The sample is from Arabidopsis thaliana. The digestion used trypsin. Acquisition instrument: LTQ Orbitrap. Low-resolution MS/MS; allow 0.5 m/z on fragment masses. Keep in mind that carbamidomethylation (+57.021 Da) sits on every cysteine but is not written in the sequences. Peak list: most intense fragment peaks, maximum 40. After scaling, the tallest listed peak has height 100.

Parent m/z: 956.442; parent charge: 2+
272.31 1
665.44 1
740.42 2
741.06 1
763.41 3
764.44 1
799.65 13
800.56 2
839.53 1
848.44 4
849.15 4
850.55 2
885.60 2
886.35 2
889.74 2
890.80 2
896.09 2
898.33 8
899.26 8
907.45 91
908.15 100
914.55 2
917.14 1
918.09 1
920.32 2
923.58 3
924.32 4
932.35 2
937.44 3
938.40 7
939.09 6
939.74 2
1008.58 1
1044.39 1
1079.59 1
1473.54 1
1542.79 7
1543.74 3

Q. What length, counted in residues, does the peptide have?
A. 18 residues long.

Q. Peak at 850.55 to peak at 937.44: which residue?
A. Between the peaks lies a gap of 86.89, matching serine (S), for which the residue mass is 87.03.

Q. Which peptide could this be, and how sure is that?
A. TDSEVTSLAASSPARS(+79.97)PR 0.90; TDSEVTSLAASS(+79.97)PARSPR 0.05
The peaks do not settle the modification site.

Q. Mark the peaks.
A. 763.41 (y6) | 850.55 (y7) | 937.44 (y8) | 848.44 (y16²⁺) | 665.44 (y6-H3PO4) | 839.53 (y8-H3PO4) | 920.32 (y8-NH3) | 799.65 (y16-H3PO4²⁺) | 1542.79 (b16-H3PO4) | 907.45 (precursor-H3PO4²⁺) | 764.44 (y6 13C) | 1543.74 (b16-H3PO4 13C)

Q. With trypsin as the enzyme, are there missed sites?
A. 1; cleavage was missed after R15.

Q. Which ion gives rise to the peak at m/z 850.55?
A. The peak at m/z 850.55 belongs to y7, i.e. the last 7 residues (SPARSPR), charge 1+.

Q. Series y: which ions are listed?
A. y6, y7, y8 and y16.